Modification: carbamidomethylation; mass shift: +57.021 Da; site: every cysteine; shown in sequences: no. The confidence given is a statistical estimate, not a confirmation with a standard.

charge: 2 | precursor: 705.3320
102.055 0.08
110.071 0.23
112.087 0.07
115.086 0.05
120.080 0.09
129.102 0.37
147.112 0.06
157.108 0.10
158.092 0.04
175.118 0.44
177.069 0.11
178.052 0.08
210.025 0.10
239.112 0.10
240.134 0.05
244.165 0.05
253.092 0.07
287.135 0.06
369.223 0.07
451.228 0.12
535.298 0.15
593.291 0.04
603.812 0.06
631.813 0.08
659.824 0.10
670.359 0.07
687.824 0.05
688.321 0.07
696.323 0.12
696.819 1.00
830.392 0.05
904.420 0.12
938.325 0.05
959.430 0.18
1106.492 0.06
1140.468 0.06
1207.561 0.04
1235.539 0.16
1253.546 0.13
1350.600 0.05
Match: RLANSQCEFER (confidence 99%)
Mods: only the fixed ones | Molecular formula: C57H92N20O20S | Share of listed intensity explained: 58% | Bonds covered: 7 of 10 | Species: Mus musculus | Precursor neutral mass: 1408.649 Da
Fragment ions: 175.118 y(1) | 451.228 y(3) | 1140.468 y(9) | 1253.546 y(10) | 670.359 b(6) | 830.392 b(7) | 959.430 b(8) | 1106.492 b(9) | 1235.539 b(10) | 157.108 y(1)-H2O | 158.092 y(1)-NH3 | 287.135 y(2)-NH3 | 1207.561 a(10) | 696.323 prec-H2O++ | 696.819 prec-NH3++ | 102.055 imm. E | 112.087 imm. R-NH3 | 120.080 imm. F

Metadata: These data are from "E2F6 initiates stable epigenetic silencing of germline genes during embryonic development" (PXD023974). The sample was taken from Mus musculus. Anti-HA microbead immunoprecipitation from 1 mg nuclear extract, SDS elution, methanol/ammonium acetate precipitation, trypsin digestion; nanoLC-MS/MS on EASY-nLC 1000 with Q Exactive Plus, 160 min gradient; Mascot/Proline identification, spectral count quantification. Sample details: strain: E14TG2a embryonic stem cells; material: nuclear extract; genotype: 3xHA-E2F6 expressing; treatment: anti-HA immunoprecipitation. Analysis was carried out on Q Exactive Plus.